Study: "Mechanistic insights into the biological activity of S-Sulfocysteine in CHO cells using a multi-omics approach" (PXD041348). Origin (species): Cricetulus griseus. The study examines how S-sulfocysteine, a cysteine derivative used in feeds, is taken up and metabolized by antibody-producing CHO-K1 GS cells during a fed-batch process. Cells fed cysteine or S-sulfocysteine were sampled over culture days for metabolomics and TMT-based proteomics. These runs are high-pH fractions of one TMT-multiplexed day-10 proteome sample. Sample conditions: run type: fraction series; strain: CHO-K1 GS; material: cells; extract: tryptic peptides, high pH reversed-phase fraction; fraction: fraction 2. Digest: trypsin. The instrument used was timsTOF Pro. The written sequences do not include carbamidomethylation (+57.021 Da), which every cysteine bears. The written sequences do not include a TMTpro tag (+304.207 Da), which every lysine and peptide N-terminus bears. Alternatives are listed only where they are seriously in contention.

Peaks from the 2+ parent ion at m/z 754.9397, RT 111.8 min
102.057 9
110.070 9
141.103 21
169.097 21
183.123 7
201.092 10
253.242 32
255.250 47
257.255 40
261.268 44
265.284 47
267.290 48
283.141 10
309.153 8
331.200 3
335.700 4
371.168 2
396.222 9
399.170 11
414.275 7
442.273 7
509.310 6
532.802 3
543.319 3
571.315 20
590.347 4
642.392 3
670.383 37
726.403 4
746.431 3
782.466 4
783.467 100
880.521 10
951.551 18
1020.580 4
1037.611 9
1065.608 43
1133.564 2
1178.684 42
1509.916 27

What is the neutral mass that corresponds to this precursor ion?
With 1.00728 as the proton mass, (m/z − 1.00728) × 2 = 1507.865 Da.

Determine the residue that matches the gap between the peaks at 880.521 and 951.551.
The residue matching the gap of 71.030 is alanine (A), residue mass 71.037.

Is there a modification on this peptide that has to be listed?
No, none.

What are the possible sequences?
HEVLPANLIQA
Confidence: almost certain, 99%
Other contenders: none

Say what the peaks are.
110.07 [immonium H], 141.10 [internal-PA-CO], 169.10 [internal-PA], 283.14 [internal-PAN], 331.20 [y3], 396.22 [internal-LPAN], 414.28 [a1], 442.27 [b1], 509.31 [internal-PANLI], 543.32 [a2], 571.32 [b2], 642.39 [a3], 670.38 [b3], 746.43 [precursor-NH3^2], 783.47 [b4], 880.52 [b5], 951.55 [b6], 1037.61 [a7], 1065.61 [b7], 1178.68 [b8]

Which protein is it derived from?
6-phosphogluconate dehydrogenase, decarboxylating (Pgd, A0A8C2LHM0), residues 435 to 445 (other genes whose proteins hold it: 1).

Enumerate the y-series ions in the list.
y3.

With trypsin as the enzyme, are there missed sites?
None were missed.